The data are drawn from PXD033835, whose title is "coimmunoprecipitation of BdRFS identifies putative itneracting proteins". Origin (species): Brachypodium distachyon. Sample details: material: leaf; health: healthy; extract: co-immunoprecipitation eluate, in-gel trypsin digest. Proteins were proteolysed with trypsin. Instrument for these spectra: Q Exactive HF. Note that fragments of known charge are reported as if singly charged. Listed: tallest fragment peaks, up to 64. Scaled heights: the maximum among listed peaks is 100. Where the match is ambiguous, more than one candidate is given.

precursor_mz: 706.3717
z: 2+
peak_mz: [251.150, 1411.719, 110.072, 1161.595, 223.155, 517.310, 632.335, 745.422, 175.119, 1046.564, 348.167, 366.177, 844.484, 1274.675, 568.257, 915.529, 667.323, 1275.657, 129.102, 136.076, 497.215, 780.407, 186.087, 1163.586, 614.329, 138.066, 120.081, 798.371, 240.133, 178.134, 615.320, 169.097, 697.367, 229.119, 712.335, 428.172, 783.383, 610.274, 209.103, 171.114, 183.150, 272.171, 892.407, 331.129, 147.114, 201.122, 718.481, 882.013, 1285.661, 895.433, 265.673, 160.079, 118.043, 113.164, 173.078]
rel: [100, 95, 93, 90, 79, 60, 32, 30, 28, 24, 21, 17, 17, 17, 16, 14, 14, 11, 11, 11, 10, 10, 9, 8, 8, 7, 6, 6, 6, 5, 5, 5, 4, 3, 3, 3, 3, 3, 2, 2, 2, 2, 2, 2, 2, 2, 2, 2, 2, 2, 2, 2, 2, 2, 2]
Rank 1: HLDMAVLDGSVVR
Confidence: confident, 99%
Monoisotopic mass: 1410.7289 Da
Error: -0.1 ppm
Intensity explained: 75%
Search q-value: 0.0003
Protein's organism: Brachypodium distachyon
Measured neutral mass: 1410.729 Da
Residues the ladder does not order: G9-V12
Assignments: 110.072 = Imm-H, 171.114 = int. AV, 175.119 = y1, 201.122 = int. LD-CO, 223.155 = a2, 229.119 = int. LD, 251.150 = b2, 348.167 = b3-H2O, 366.177 = b3, 497.215 = b4, 517.310 = y5, 568.257 = b5, 614.329 = y6-H2O, 632.335 = y6, 667.323 = b6, 697.367 = precursor-H2O²⁺, 745.422 = y7, 780.407 = b7, 844.484 = y8, 895.433 = b8, 915.529 = y9, 1046.564 = y10, 1161.595 = y11, 1274.675 = y12